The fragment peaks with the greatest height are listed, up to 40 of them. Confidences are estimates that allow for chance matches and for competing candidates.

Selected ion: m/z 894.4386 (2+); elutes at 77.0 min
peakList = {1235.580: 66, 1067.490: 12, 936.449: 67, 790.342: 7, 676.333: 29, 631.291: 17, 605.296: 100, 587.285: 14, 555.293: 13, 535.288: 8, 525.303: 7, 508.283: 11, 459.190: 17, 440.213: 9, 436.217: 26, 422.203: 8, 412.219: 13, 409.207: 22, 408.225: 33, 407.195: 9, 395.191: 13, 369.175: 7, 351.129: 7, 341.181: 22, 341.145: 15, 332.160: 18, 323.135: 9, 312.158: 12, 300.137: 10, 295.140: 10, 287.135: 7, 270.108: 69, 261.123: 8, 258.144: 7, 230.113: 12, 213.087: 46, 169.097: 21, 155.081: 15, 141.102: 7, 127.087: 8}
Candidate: LAGPDVPAMPYAPTMEK
Certainty: 90%
Modifications: none
Formula: C80H126N18O24S2
Theoretical neutral mass: 1786.8634 Da
Bonds covered: 6 of 16
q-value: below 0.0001
Stretches of unproven order: L1-V6, P7-A8, P10-Y11, P13-T14, M15-K17
Peak assignments: {"127.087": "internal GP-CO", "141.102": "internal PA-CO", "155.081": "internal GP", "169.097": "internal PA", "213.087": "internal PD", "258.144": "y2-H2O", "261.123": "internal PY", "270.108": "internal GPD", "300.137": "internal PAM", "332.160": "internal PYA", "341.145": "internal AGPD", "369.175": "internal GPDV", "407.195": "y3", "409.207": "internal PDVP", "436.217": "b5-H2O", "459.190": "internal PTME", "535.288": "b6-H2O", "587.285": "y5-H2O", "605.296": "y5", "631.291": "internal PAMPYA", "676.333": "y6", "936.449": "y8", "1067.490": "y9", "1235.580": "y11"}

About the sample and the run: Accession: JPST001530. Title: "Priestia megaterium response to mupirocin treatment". The sample was sourced from Priestia megaterium NBRC 15308 = ATCC 14581. Recorded for this sample: strain: NBRC 15308 (ATCC 14581). For digestion, trypsin was used. MS used: Q Exactive.